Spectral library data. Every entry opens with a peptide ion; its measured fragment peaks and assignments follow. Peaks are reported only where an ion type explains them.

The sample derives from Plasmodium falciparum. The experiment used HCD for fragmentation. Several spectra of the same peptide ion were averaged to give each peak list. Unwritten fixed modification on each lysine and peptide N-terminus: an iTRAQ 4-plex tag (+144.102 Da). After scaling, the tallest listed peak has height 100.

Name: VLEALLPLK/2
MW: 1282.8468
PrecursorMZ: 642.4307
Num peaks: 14
145.108 15 cleaved tag
244.176 3 b1
291.215 73 y1
404.299 28 y2
486.305 21 b3
501.351 100 y3
557.341 39 b4
614.435 25 y4
670.425 21 b5
727.520 6 y5
783.510 4 b6
798.555 7 y6
927.603 4 y7
1040.679 3 y8
Reliability: 0.99